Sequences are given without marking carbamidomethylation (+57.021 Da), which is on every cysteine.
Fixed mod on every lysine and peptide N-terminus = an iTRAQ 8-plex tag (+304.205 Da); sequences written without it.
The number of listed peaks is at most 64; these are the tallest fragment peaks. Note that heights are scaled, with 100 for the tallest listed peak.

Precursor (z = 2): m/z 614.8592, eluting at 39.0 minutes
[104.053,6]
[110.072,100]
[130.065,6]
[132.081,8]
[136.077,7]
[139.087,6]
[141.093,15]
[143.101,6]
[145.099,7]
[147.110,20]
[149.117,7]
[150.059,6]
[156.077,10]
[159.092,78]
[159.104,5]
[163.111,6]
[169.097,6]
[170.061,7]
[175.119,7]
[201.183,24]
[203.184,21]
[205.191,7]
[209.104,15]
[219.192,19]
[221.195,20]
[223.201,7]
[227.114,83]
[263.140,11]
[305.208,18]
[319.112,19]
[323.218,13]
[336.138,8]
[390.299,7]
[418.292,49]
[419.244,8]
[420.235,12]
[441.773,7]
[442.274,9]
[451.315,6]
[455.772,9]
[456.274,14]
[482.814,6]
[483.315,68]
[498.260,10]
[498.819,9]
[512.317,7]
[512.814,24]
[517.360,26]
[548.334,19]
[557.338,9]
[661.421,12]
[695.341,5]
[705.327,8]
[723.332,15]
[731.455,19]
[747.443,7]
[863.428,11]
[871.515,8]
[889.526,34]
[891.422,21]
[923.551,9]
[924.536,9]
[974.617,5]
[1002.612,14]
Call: LVVDTGIHA - 0.90; or LVVDTGLHA - 0.05
Mass alone cannot separate the I and L versions.
Chemical formula: C48[13C]7H93N14[15N]O16
Theoretical neutral mass: 1227.7130 Da
Precursor error: -7.4 ppm
Intensity explained: 35%
Backbone bonds with an ion: 5 of 8
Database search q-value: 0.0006
Specificity: one end was not made by the enzyme
What each peak is (best match):
[104.053,6] none
[110.072,100] imm H
[130.065,6] none
[132.081,8] none
[136.077,7] none
[139.087,6] none
[141.093,15] none
[143.101,6] none
[145.099,7] none
[147.110,20] none
[149.117,7] none
[150.059,6] none
[156.077,10] none
[159.092,78] none
[159.104,5] none
[163.111,6] none
[169.097,6] none
[170.061,7] none
[175.119,7] none
[201.183,24] none
[203.184,21] none
[205.191,7] none
[209.104,15] none
[219.192,19] none
[221.195,20] none
[223.201,7] none
[227.114,83] y2
[263.140,11] none
[305.208,18] whole tag
[319.112,19] none
[323.218,13] none
[336.138,8] none
[390.299,7] a1
[418.292,49] b1
[419.244,8] none
[420.235,12] none
[441.773,7] none
[442.274,9] none
[451.315,6] none
[455.772,9] none
[456.274,14] none
[482.814,6] none
[483.315,68] none
[498.260,10] y5
[498.819,9] none
[512.317,7] none
[512.814,24] none
[517.360,26] b2
[548.334,19] none
[557.338,9] none
[661.421,12] none
[695.341,5] none
[705.327,8] none
[723.332,15] none
[731.455,19] b4
[747.443,7] none
[863.428,11] none
[871.515,8] b6-H2O
[889.526,34] b6
[891.422,21] none
[923.551,9] none
[924.536,9] none
[974.617,5] a7
[1002.612,14] b7

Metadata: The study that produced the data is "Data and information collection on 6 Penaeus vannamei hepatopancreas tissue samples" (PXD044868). Organism(s): Penaeus vannamei. Experimental condition: material: hepatopancreas; treatment: white spot syndrome virus infection; time: 12 h post infection. Protease: trypsin. These spectra were measured on Q Exactive HF.